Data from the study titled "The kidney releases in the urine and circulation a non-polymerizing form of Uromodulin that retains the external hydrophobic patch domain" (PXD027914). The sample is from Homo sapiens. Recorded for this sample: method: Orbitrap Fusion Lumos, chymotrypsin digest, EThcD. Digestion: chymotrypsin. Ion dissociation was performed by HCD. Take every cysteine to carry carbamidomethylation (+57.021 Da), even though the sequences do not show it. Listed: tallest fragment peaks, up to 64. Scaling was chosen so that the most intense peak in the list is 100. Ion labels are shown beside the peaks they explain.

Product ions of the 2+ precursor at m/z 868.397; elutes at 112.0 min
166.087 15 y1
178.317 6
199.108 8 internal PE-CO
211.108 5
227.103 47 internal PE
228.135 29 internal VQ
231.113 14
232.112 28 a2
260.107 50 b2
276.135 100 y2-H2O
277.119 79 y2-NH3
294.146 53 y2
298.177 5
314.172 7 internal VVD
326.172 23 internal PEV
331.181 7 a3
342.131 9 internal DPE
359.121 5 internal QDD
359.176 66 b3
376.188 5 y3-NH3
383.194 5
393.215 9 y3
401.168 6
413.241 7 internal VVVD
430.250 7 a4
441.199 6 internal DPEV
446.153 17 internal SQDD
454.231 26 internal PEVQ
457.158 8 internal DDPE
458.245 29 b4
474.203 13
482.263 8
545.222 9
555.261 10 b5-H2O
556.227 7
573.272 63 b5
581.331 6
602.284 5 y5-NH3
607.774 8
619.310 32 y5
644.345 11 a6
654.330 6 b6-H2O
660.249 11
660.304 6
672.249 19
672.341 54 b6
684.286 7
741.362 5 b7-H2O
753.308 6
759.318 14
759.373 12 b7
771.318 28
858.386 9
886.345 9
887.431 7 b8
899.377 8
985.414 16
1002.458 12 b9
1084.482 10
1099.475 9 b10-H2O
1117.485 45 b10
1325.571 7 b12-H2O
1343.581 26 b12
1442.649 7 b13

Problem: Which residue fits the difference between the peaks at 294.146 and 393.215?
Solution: That is a gap of 99.069, so it matches valine (V) (residue mass 99.068).

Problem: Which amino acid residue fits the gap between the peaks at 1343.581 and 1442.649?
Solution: Delta = 99.068; match: valine (V) (residue mass 99.068).

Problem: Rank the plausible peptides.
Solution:
* CVVVDVSQDDPEVQF (confidence 99%)

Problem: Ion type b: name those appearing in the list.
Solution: b2, b3, b4, b5, b6, b7, b8, b9, b10, b12 and b13.